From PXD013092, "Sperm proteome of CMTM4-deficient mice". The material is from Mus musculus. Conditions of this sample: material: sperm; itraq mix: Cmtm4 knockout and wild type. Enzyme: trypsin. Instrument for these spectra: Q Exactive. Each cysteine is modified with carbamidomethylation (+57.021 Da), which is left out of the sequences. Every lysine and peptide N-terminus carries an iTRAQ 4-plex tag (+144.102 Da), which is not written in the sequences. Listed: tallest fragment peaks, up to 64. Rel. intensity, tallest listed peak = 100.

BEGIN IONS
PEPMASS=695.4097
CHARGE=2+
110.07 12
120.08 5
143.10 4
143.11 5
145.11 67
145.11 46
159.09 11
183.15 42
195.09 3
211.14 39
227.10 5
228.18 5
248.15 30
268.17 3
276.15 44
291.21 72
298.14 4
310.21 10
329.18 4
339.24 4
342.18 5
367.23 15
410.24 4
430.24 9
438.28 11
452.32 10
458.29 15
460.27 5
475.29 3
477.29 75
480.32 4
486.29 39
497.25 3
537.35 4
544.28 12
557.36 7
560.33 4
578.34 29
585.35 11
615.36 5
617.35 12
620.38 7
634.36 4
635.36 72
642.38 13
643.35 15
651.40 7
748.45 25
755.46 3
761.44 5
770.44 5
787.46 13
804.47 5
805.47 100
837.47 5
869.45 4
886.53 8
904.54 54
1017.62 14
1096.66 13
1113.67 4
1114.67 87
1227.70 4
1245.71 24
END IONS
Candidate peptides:
1. MPLVGLGTWK (50%)
2. MPIVGLGTWK (50%)
The I/L forms fit the peaks equally well.
Observed mass: 1388.805 Da
Annotation under the best match: tag ion 145.11; Imm-W 159.09; int PL-CO 183.15; int PL 211.14; a_1 248.15; b_1 276.15; y_1 291.21; int PLV 310.21; int GLGT 329.18; int PLVG 367.23; a_3 458.29; y_2-NH3 460.27; y_2 477.29; int PLVGL 480.32; b_3 486.29; a_4 557.36; y_3-H2O 560.33; y_3 578.34; b_4 585.35; y_4-H2O 617.35; y_4 635.36; b_5 642.38; y_5 748.45; b_6 755.46; y_6-H2O 787.46; y_6 805.47; y_7-H2O 886.53; y_7 904.54; y_8 1017.62; y_9-H2O 1096.66; y_9 1114.67